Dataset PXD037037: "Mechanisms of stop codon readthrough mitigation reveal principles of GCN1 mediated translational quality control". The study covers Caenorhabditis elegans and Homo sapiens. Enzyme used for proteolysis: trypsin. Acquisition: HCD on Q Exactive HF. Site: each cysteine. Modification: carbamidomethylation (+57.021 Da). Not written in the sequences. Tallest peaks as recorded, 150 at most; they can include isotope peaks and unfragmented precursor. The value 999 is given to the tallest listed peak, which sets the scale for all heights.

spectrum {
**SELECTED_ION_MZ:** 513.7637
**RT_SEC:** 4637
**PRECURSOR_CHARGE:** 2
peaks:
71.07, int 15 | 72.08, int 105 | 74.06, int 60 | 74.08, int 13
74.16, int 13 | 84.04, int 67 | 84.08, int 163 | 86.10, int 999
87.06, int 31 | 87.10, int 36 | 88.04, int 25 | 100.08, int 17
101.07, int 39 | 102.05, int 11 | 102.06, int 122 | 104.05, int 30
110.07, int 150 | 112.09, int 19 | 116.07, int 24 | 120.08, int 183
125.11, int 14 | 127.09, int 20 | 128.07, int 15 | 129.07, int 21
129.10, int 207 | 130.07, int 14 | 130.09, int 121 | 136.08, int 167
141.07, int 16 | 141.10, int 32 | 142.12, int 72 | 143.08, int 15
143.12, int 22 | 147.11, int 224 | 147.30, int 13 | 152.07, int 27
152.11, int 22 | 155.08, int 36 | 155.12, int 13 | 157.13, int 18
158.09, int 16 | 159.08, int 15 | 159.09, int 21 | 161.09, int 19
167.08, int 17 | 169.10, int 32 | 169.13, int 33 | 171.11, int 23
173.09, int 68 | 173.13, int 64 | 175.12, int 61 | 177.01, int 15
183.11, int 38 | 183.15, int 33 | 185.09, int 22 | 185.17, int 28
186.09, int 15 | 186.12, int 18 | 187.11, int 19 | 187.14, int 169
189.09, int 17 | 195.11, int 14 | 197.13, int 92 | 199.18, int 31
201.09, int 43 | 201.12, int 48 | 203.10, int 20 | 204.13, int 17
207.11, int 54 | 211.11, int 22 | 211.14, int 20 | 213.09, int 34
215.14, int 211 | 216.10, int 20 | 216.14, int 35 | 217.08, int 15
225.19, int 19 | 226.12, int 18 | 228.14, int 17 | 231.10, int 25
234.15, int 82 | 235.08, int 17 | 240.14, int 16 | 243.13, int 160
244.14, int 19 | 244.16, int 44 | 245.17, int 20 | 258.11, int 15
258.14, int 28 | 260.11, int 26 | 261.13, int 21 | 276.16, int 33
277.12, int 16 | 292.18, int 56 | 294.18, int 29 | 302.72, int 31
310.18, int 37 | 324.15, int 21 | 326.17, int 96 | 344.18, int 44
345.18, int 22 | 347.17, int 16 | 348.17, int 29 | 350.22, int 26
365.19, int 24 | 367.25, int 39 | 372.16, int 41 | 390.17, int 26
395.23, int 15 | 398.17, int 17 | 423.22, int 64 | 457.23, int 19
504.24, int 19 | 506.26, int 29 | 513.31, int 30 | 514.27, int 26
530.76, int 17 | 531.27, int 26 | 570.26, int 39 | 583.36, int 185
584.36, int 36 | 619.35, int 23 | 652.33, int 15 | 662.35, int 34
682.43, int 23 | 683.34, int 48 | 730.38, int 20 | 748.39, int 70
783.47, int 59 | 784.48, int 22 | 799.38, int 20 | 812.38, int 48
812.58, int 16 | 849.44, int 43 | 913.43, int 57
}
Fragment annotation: y1 = 147.11; y2 = 276.16; y3 = 423.22; y4 = 570.26; y5 = 683.34; y6 = 812.38; y7 = 913.43; b2 = 215.14; b3 = 344.18; y1-18 = 129.10; y1-17 = 130.09; y2-18 = 258.14; y4-64 = 506.26; y4-17^2 = 277.12; y5-64 = 619.35; y6-64 = 748.39; y7-64 = 849.44; b2-18 = 197.13; b3-18 = 326.17; a2 = 187.14; internal TE-28 = 203.10; internal TE-18 = 213.09; internal TE = 231.10; internal EI = 243.13; internal IM(+15.99) = 261.13; internal EIM(+15.99)-18 = 372.16; internal EIM(+15.99) = 390.17; immonium T = 74.06; immonium E-18 = 84.04; immonium K-17 = 84.08; immonium L/I = 86.10; immonium E = 102.06; immonium M = 104.05; immonium F = 120.08; immonium L/I+i = 87.10; b2+i = 216.14; internal EI+i = 244.14
Top candidate: LTEIM(+15.99)FEK (confident)
Precursor mass error: +2.4 ppm | Share of listed intensity explained: 55% | From protein: Actin-related protein 4 (swsn-6, Q9N4N4) | Location: 142-149 | Observed mass: 1025.513 Da